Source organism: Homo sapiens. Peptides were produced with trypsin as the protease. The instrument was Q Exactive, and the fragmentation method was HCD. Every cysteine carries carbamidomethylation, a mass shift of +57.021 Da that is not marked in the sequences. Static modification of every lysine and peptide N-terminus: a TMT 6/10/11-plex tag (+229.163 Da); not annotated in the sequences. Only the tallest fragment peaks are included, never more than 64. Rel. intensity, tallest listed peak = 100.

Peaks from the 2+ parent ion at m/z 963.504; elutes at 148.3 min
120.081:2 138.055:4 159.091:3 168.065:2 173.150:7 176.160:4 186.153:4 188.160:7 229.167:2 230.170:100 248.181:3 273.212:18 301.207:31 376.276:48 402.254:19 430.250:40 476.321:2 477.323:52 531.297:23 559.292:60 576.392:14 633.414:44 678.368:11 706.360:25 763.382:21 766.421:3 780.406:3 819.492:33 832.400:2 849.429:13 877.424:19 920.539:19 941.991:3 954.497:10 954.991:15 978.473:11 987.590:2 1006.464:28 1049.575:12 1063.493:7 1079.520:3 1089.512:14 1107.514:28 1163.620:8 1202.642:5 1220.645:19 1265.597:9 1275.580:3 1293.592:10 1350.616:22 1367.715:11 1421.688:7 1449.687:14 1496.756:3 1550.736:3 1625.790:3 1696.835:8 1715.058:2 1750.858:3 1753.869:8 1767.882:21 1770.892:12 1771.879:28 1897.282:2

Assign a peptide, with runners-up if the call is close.
AEEFGNETWGVTK
Match confidence: high, 99%

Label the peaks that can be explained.
120.08 imm(F), 159.09 imm(W), 230.17 tag ion, 273.21 a1, 301.21 b1, 376.28 y1, 402.25 a2, 430.25 b2, 477.32 y2, 531.30 a3, 559.29 b3, 576.39 y3, 633.41 y4, 678.37 a4, 706.36 b4, 763.38 b5, 819.49 y5, 849.43 a6, 877.42 b6, 920.54 y6, 954.50 precursor-H2O++, 954.99 precursor-NH3++, 978.47 a7, 1006.46 b7, 1049.58 y7, 1079.52 a8, 1089.51 b8-H2O, 1107.51 b8, 1163.62 y8, 1202.64 y9-H2O, 1220.65 y9, 1265.60 a9, 1275.58 b9-H2O, 1293.59 b9, 1350.62 b10, 1367.72 y10, 1421.69 a11, 1449.69 b11, 1496.76 y11, 1550.74 b12, 1625.79 y12

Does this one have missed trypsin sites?
Zero.

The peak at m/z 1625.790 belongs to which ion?
What appears at m/z 1625.790 is y12, namely the last 12 residues (EEFGNETWGVTK), charge 1+.